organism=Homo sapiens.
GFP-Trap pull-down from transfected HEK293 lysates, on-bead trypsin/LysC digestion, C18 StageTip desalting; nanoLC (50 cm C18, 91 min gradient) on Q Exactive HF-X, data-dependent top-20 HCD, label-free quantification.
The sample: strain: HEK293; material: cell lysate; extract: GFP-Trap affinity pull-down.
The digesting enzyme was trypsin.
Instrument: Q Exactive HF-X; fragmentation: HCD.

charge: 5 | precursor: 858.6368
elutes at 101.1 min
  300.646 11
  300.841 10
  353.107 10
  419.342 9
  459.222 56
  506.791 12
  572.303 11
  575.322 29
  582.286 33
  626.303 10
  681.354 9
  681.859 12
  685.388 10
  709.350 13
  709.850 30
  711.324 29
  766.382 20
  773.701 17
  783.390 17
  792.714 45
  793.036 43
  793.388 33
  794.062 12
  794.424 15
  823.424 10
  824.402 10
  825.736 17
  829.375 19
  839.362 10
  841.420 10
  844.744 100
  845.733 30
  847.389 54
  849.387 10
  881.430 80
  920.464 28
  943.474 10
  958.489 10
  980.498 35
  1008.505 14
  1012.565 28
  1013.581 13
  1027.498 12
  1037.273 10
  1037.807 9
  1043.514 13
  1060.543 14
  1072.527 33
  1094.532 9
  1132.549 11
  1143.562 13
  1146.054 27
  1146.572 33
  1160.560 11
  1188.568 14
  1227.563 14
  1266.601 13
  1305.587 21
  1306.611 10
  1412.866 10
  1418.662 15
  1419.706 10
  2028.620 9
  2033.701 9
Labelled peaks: 1012.565 -> y8 | 506.791 -> y8^2+ | 575.322 -> y9^2+ | 681.354 -> y11^2+ | 773.701 -> y20^3+ | 1188.568 -> y21^2+ | 792.714 -> y21^3+ | 825.736 -> y22^3+ | 1266.601 -> y23^2+ | 844.744 -> y23^3+ | 847.389 -> b8 | 1043.514 -> b10 | 1305.587 -> b12 | 1418.662 -> b13 | 829.375 -> b8-18 | 459.222 -> internal PVFD | 572.303 -> internal PVFDL | 685.388 -> internal PVFDLL | 681.859 -> y11^2+ 13C
Leading candidate: QAFQGDSIPVFDLLILGVGPDGHTCSLFPDHPLLQEREK
Certainty: strong
Molecular formula: C194H298N50O58S
Calculated mass: 4288.1627 Da
Matched intensity: 38%
Cleavages seen: 11 of 38
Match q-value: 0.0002
Protein: 6-phosphogluconolactonase (PGLS, O95336)
Order not fixed by the main ion series: Q1-I8, P9-V10, F11-D12, P20-F28, P29-D30, P32-K39